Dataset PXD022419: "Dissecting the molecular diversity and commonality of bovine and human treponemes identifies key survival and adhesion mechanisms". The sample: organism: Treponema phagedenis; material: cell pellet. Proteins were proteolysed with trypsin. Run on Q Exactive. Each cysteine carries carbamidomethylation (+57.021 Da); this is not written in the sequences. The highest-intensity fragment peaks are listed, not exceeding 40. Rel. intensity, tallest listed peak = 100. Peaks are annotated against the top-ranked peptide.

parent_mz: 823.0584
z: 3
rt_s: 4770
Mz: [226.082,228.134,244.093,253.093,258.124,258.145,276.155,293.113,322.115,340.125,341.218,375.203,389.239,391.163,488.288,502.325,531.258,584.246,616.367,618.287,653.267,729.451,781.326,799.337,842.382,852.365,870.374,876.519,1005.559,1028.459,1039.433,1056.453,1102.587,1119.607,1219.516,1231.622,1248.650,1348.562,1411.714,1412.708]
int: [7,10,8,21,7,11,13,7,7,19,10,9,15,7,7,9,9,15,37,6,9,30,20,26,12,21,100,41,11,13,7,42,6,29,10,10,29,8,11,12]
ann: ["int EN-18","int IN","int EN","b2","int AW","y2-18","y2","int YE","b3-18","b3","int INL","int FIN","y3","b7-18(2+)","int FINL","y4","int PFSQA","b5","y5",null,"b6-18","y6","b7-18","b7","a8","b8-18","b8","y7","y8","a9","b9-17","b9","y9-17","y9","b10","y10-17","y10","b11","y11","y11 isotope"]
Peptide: DHSPFSQAWYENEFINLIEK, probability 99%
Explained intensity: 99%
Cleavages seen: 15 of 19
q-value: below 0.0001
Protein: Uncharacterized protein (FUT82_16430, A0A0B7GTY8)
Location: 48-67
Measured neutral mass: 2466.153 Da
Stretches of unproven order: D1-H2, P4-F5, S6-Q7, E19-K20